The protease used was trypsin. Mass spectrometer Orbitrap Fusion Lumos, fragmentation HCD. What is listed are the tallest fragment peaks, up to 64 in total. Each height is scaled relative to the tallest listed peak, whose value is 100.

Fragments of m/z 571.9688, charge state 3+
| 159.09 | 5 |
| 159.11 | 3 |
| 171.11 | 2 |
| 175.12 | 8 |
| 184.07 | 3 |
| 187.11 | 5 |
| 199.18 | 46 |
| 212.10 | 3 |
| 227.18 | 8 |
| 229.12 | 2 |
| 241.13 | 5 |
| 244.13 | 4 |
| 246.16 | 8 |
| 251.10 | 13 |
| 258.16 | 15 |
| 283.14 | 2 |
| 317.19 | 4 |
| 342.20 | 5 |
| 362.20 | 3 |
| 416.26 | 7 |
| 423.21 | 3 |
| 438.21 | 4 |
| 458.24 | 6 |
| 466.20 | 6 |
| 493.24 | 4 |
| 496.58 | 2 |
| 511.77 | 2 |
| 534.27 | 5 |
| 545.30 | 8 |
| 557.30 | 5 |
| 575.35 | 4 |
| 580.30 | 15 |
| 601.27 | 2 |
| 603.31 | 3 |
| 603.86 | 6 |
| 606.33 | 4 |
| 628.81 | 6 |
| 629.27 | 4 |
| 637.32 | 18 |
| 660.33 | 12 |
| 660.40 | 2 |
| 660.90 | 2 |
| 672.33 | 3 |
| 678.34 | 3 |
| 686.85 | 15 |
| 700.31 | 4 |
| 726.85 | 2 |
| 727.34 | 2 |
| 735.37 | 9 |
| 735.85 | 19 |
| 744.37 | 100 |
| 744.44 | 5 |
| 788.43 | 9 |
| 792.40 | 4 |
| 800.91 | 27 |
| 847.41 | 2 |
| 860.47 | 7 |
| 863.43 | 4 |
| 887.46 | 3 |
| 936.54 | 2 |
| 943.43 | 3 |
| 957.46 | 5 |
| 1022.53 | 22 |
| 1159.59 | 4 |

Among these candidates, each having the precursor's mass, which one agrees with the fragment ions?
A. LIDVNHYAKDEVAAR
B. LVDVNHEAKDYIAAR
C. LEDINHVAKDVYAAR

Answer: A
In terms of matched b and y ions, the counts are 17 for A, 4 for B and 4 for C.

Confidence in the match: 0.99
Assignments: VA internal at 171.11, y1+ at 175.12, a2+ at 199.18, b2+ at 227.18, ID internal at 229.12, KD internal at 244.13, y2+ at 246.16, y3+ at 317.19, b3+ at 342.20, y4+ at 416.26, y12+++ at 458.24, DVNH internal at 466.20, y13+++ at 496.58, y9++ at 511.77, y14+++ at 534.27, y5+ at 545.30, y10++ at 580.30, y11-NH3++ at 628.81, y11++ at 637.32, y6+ at 660.33, y12-NH3++ at 678.34, y12++ at 686.85, y13-H2O++ at 735.37, y13-NH3++ at 735.85, y13++ at 744.37, y7+ at 788.43, y14-NH3++ at 792.40, y14++ at 800.91, y9+ at 1022.53, y10+ at 1159.59